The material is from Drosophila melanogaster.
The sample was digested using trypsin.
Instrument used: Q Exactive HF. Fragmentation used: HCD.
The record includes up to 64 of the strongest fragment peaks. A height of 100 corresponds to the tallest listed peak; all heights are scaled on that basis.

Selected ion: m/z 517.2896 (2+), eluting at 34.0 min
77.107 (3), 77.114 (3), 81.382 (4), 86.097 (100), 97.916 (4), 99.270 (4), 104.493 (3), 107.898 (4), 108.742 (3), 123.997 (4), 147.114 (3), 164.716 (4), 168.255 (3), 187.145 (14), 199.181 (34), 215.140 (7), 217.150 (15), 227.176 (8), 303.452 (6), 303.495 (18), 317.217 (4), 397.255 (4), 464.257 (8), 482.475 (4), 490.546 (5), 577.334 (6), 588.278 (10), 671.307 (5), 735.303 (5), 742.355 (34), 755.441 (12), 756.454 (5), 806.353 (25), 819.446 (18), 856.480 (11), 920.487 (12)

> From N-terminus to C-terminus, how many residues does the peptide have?
Residue count: 9.

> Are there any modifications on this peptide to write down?
Yes, specifically oxidation on M6.

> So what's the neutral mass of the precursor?
1032.565 Da, i.e. (m/z − 1.00728) × 2.

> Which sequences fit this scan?
ITNQLM[Oxidation]GLK, probability 99%

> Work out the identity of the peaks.
147.114 [y1] | 317.217 [y3] | 464.257 [y4] | 577.334 [y5] | 819.446 [y7] | 920.487 [y8] | 215.140 [b2] | 755.441 [y7-CH4SO] | 187.145 [a2] | 86.097 [L/I immonium]